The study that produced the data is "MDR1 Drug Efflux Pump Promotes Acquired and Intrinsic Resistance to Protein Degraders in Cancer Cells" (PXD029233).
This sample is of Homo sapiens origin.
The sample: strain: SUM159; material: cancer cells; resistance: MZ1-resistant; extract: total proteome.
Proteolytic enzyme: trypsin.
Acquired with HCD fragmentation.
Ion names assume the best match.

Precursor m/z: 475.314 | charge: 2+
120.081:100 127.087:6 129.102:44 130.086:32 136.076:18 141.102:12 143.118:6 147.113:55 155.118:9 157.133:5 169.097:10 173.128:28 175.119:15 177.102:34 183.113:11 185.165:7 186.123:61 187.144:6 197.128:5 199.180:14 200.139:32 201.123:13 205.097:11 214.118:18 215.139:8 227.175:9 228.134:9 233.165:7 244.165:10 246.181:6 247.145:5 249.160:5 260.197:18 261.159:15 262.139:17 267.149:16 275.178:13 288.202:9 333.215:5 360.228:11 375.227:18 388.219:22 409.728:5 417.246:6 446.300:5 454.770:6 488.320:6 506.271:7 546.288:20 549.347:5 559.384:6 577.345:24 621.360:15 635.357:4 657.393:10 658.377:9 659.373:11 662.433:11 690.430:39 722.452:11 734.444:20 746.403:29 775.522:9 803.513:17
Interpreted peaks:
y1-H2O 129.102
y1-NH3 130.086
y1 147.113
y2 260.197
a5 549.347
b5 577.345
a6 662.433
b6 690.430
a7 775.522
b7 803.513
Rank 1: (pyro)-QRVPILLK
ID confidence: 90%
Close rivals: -
PTMs: cyclisation to pyroglutamate on the N-terminus
Calculated monoisotopic mass: 948.6120 Da
Explained intensity: 25%
Backbone bonds with an ion: 3 of 7
Species: Homo sapiens
Measured neutral mass: 948.613 Da
Order taken from the database: Q1-I5